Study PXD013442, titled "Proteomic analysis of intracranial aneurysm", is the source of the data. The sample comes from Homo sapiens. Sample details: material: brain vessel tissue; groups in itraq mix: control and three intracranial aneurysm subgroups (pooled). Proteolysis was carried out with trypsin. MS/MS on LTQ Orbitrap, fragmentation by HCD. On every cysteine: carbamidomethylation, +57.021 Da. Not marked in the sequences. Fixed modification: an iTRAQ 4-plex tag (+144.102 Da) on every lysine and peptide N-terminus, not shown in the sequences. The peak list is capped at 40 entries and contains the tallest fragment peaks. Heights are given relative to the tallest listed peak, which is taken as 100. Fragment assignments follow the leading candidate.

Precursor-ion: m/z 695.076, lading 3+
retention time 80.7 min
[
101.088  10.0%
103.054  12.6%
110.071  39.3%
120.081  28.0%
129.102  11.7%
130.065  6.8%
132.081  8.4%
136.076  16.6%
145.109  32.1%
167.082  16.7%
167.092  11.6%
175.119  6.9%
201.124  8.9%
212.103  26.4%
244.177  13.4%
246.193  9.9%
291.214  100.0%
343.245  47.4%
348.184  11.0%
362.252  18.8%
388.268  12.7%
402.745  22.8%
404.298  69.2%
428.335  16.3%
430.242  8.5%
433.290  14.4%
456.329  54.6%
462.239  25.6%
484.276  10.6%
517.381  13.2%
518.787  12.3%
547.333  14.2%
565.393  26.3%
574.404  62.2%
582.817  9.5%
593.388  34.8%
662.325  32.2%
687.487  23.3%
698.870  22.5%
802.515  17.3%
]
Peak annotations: 291.214 y1; 404.298 y2; 517.381 y3; 574.404 y4; 687.487 y5; 802.515 y6; 244.177 b1; 343.245 b2; 456.329 b3; 593.388 b4; 402.745 b6++; 484.276 b7++; 698.870 b11++; 518.787 b8-H2O++; 582.817 b9-H2O++; 428.335 a3; 565.393 a4; 212.103 int PN; 110.071 immonium H; 136.076 immonium Y; 145.109 tag ion
Proposed peptides:
1. VVLHPNYSQVDIGLIK: high, 99%
Formula: C91[13C]6H159N23[15N]2O25
Theoretical neutral mass: 2082.2081 Da
Explained intensity: 71%
Backbone bonds with an ion: 12 of 15
Protein's organism: Homo sapiens
Order not shown by the fragments: P5-N6, S8-V10